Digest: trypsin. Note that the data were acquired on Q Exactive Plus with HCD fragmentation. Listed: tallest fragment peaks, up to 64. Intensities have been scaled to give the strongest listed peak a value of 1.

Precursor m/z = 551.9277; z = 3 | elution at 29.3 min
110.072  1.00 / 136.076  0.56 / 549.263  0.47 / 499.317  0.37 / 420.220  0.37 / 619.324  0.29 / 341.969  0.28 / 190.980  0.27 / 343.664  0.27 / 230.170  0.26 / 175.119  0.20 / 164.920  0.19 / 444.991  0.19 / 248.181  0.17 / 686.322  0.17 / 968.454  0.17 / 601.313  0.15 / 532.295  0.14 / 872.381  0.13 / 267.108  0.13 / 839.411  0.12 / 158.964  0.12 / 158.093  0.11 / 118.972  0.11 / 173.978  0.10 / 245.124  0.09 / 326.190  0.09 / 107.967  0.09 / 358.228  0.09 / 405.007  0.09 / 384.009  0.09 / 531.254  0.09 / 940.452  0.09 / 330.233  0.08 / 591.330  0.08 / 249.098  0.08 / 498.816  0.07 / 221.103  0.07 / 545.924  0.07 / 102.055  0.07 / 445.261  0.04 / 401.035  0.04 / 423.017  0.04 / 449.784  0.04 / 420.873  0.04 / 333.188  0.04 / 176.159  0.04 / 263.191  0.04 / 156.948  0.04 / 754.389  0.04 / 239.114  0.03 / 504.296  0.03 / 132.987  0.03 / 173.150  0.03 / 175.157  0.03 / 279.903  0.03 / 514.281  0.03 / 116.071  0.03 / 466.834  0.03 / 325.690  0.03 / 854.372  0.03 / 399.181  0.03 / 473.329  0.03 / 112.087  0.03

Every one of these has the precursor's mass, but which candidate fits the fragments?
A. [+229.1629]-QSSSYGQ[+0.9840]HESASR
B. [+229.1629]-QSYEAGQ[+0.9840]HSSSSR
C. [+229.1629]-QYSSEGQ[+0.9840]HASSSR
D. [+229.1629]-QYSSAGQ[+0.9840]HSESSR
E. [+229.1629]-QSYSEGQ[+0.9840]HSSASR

The answer is A, [+229.1629]-QSSSYGQ[+0.9840]HESASR.

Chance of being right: 0.98
Ions assigned:
* 175.119 = y1+
* 333.188 = y3+
* 420.220 = y4+
* 549.263 = y5+
* 686.322 = y6+
* 343.664 = y6++
* 872.381 = y8+
* 358.228 = b1+
* 445.261 = b2+
* 532.295 = b3+
* 619.324 = b4+
* 839.411 = b6+
* 968.454 = b7+
* 158.093 = y1-NH3+
* 245.124 = y2-NH3+
* 531.254 = y5-H2O+
* 399.181 = y7-H2O++
* 854.372 = y8-H2O+
* 514.281 = b3-H2O+
* 601.313 = b4-H2O+
* 330.233 = a1+
* 504.296 = a3+
* 591.330 = a4+
* 940.452 = a7+
* 545.924 = precursor-H2O+++
* 239.114 = int(Q[+0.9840]H-CO)
* 267.108 = int(Q[+0.9840]H)
* 102.055 = E immonium
* 110.072 = H immonium
* 112.087 = R-NH3 immonium
* 136.076 = Y immonium
* 230.170 = tag ion